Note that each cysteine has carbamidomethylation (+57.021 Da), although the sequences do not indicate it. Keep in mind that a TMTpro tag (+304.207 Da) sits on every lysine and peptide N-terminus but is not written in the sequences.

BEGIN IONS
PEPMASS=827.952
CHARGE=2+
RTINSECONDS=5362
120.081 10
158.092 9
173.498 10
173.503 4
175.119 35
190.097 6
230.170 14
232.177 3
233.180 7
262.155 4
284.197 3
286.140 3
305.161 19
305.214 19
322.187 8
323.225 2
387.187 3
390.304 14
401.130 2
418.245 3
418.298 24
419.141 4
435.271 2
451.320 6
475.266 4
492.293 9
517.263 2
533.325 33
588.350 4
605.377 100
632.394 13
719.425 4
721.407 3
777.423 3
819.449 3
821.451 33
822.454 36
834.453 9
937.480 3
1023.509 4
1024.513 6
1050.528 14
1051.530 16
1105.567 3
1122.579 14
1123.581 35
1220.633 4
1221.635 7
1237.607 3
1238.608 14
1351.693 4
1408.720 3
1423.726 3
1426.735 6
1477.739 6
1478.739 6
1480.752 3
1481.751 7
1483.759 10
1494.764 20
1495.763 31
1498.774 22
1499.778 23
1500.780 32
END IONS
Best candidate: IDVSDTDLGIFR
Match probability: 99%
Also possible: none close
Theoretical neutral mass: 1653.8898 Da | Share of listed intensity explained: 55% | Protein: SID1 transmembrane family member 1 (Sidt1, Q6Q3F5) | Organism: Rattus norvegicus | Precursor neutral mass: 1653.889 Da
Labelled peaks: y1 175.119; y2 322.187; y3 435.271; y4 492.293; y5 605.377; y7 821.451; y9 1023.509; y10 1122.579; y11 1237.607; b1 418.298; b2 533.325; b3 632.394; b4 719.425; b5 834.453; b7 1050.528; b9 1220.633; y1-NH3 158.092; y2-NH3 305.161; y3-NH3 418.245; y4-NH3 475.266; y5-NH3 588.350; a1 390.304; internal LGI 284.197; internal DLG 286.140; internal TDLG 387.187; internal SDTD 419.141; immonium F 120.081; cleaved tag 305.214; b7 iso1 1051.530

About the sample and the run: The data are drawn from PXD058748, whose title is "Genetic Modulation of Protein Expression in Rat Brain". The sample comes from Rattus norvegicus. Sample details: material: whole brain. Enzyme used for proteolysis: trypsin. Mass spectrometer Orbitrap Fusion, fragmentation HCD.